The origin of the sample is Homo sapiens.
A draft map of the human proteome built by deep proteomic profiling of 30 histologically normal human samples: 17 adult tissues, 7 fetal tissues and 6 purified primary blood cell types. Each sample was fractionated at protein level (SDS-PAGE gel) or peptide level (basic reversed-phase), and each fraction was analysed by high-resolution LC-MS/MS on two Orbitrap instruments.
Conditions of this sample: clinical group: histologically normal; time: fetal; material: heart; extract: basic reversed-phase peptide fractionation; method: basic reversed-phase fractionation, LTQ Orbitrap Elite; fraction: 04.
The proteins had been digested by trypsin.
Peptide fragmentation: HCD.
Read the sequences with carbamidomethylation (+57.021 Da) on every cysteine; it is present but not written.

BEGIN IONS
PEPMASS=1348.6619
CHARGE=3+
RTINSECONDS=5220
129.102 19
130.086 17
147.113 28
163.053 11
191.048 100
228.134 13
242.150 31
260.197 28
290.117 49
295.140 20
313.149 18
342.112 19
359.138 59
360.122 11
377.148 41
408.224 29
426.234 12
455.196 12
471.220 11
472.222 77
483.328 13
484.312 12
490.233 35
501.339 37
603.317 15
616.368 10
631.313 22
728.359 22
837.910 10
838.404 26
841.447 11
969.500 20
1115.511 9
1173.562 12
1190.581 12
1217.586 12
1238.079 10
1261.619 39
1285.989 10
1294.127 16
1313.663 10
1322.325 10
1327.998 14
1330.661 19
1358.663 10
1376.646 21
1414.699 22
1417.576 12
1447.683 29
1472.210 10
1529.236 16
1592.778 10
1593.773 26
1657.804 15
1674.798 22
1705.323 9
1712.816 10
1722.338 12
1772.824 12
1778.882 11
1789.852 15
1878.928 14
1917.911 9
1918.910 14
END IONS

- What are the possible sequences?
  (carb)-M(ox)VSLLQEKNDLQLQVQAEQDNLADAEERCDQLIK
Confidence: almost certain
Other possibilities: none close

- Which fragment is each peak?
  129.10 (y1-H2O), 130.09 (y1-NH3), 147.11 (y1), 163.05 (a1), 191.05 (b1), 228.13 (internal-QV), 242.15 (internal-LQ), 260.20 (y2), 290.12 (b2), 313.15 (b3-CH4SO), 359.14 (b3-H2O), 377.15 (b3), 426.23 (b4-CH4SO), 471.22 (internal-NDLQ), 472.22 (b4-H2O), 483.33 (y4-H2O), 484.31 (y4-NH3), 490.23 (b4), 501.34 (y4), 603.32 (b5), 616.37 (y5), 631.31 (y10^2), 837.91 (y14^2), 1173.56 (y9-NH3), 1190.58 (y9), 1217.59 (b10), 1261.62 (y10), 1330.66 (b11), 1376.65 (y11), 1447.68 (y12), 1592.78 (y27^2), 1674.80 (y14), 1712.82 (y29-NH3^2), 1772.82 (y15-NH3), 1789.85 (y15), 1917.91 (y16), 1918.91 (y16 13C)

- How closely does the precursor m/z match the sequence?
  Referenced to the computed m/z of 1348.6598, the error is +1.6 ppm.

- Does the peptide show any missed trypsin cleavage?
  2, on the C-terminal side of K8 and R28.

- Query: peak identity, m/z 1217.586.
  Peak at m/z 1217.586, assigned b10: the first 10 residues (MVSLLQEKND), charge 1+.

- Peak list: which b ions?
  b1, b2, b3, b4, b5, b10 and b11.